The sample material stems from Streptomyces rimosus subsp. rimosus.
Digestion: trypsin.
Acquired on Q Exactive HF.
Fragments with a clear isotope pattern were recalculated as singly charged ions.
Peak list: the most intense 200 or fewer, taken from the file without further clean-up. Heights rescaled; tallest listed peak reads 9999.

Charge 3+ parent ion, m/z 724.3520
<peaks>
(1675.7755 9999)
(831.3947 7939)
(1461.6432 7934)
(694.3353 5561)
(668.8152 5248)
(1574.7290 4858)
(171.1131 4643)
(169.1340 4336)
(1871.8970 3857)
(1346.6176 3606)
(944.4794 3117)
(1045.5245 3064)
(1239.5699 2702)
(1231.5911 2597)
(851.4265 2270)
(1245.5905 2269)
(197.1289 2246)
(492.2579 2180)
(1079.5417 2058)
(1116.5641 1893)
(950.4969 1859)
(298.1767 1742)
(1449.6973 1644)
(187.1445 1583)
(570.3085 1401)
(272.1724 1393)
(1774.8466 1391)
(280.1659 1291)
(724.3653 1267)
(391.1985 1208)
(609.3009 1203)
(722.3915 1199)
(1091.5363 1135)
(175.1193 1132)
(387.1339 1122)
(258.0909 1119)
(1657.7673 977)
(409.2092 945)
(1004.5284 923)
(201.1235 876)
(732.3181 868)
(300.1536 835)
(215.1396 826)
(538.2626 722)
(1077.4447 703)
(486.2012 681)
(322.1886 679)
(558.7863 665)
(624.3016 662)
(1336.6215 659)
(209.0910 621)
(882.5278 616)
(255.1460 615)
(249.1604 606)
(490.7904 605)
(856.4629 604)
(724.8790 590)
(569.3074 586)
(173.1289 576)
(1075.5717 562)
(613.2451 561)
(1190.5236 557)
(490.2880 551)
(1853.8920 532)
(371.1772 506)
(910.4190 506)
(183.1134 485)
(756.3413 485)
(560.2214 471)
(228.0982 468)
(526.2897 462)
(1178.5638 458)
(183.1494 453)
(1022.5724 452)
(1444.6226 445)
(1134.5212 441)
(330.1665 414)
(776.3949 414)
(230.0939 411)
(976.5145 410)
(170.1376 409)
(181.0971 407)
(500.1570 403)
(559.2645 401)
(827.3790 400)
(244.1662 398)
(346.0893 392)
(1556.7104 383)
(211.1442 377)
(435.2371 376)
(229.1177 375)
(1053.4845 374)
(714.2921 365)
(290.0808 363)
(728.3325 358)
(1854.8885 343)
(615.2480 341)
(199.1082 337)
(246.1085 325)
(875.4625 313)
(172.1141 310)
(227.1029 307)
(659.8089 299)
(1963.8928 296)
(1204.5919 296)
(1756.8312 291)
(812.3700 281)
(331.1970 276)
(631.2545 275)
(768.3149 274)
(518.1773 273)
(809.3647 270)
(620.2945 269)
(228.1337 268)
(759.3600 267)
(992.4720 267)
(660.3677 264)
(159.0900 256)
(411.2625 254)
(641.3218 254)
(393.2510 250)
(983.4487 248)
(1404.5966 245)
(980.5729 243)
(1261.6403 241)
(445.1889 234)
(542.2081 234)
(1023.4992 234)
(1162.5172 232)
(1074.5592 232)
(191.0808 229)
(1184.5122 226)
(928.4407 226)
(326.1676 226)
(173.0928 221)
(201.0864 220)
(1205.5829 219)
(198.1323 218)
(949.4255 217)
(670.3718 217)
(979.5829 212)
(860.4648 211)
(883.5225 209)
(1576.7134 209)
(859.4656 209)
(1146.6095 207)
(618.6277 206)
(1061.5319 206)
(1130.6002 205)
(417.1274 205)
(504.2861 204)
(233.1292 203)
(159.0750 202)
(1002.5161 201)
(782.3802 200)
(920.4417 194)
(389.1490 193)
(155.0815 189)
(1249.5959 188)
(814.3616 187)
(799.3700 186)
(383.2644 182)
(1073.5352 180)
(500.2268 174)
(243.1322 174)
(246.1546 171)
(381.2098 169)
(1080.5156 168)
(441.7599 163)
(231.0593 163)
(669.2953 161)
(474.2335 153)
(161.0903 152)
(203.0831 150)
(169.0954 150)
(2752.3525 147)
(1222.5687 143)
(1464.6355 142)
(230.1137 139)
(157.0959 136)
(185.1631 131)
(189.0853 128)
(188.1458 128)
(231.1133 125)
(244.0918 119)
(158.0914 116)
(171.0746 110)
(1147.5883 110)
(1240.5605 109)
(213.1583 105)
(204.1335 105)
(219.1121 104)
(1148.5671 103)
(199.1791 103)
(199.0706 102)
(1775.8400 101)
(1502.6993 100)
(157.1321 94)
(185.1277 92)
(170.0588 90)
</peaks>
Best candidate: AVEPVTLDDDATLHAMGYPR
Confidence in the match: near certain, 99%
Not ruled out: none found
Mods: none
Calculated monoisotopic mass: 2170.0365 Da
Matched intensity: 57%
Backbone bonds with an ion: 17 of 19
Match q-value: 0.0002
Source protein: D-serine/D-alanine/glycine transporter (cycA2, A0ABY3YUZ2)
Neutral mass: 2170.034 Da
Ions assigned: 175.12 y1, 272.17 y2, 435.24 y3, 492.26 y4, 694.34 y6, 831.39 y7, 944.48 y8, 1045.52 y9, 1116.56 y10, 558.79 y10 2+, 1231.59 y11, 1346.62 y12, 1461.64 y13, 1574.73 y14, 1675.78 y15, 1774.85 y16, 1871.90 y17, 171.11 b2, 300.15 b3, 158.09 y1-NH3, 255.15 y2-NH3, 814.36 y7-NH3, 1444.62 y13-NH3, 1556.71 y14-H2O, 1657.77 y15-H2O, 1756.83 y16-H2O, 1853.89 y17-H2O, 155.08 internal AT-H2O, 169.13 internal PV-CO, 173.09 internal AT, 173.13 internal VT-CO, 183.11 internal VT-H2O, 187.14 internal TL-CO, 197.13 internal PV, 199.11 internal EP-CO, 201.12 internal VT, 203.08 internal AM, 209.09 internal EP-H2O, 215.14 internal TL, 227.10 internal EP, 229.12 internal VE, 231.06 internal DD, 280.17 internal PVT-H2O, 298.18 internal PVT, 322.19 internal LHA, 330.17 internal TLD, 346.09 internal DDD, 411.26 internal PVTL, 417.13 internal DDDA, 526.29 internal PVTLD, 170.14 internal PV-CO isotope, 188.15 internal TL-CO isotope, 198.13 internal PV isotope, 1775.84 y16 isotope, 1854.89 y17-H2O isotope